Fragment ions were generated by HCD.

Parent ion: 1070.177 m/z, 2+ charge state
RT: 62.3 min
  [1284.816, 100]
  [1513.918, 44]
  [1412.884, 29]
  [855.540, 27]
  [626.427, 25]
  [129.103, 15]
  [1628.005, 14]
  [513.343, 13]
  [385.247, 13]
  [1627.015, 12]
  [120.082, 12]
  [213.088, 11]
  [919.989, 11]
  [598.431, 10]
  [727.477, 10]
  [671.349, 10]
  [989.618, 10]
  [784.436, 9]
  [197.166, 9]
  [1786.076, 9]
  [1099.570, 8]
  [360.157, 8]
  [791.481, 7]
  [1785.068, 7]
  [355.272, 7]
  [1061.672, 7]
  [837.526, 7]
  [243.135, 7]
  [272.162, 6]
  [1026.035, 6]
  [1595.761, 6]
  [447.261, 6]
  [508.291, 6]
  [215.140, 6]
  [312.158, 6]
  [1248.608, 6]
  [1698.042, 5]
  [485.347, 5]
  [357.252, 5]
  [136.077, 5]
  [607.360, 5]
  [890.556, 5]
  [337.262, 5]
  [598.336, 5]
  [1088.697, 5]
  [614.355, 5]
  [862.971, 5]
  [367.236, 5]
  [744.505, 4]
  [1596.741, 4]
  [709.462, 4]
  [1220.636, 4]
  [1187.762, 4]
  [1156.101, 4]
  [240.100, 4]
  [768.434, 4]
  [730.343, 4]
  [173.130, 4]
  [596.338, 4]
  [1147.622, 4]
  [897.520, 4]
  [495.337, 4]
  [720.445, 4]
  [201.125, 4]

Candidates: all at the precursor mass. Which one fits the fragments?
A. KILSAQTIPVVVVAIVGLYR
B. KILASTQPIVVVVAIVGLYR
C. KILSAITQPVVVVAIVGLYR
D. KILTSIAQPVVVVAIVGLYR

C, sequence KILSAITQPVVVVAIVGLYR. Per candidate, the matched b and y ions number 15 for A, 12 for B, 19 for C and 14 for D.

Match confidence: secure
Fragment ions: 136.077 -> imm(Y); 173.130 -> int. LS-CO; 201.125 -> int. LS; 215.140 -> int. IT; 272.162 -> int. LSA; 337.262 -> b3-H2O; 355.272 -> b3; 385.247 -> int. ILSA; 485.347 -> a5; 495.337 -> b5-H2O; 508.291 -> y4; 513.343 -> b5; 598.431 -> a6; 607.360 -> y5; 626.427 -> b6; 709.462 -> b7-H2O; 720.445 -> y6; 727.477 -> b7; 791.481 -> y7; 837.526 -> b8-H2O; 855.540 -> b8; 890.556 -> y8; 989.618 -> y9; 1061.672 -> precursor-NH3 2+; 1088.697 -> y10; 1187.762 -> y11; 1284.816 -> y12; 1412.884 -> y13; 1513.918 -> y14; 1627.015 -> y15; 1628.005 -> y15 M+1; 1698.042 -> y16; 1785.068 -> y17; 1786.076 -> y17 M+1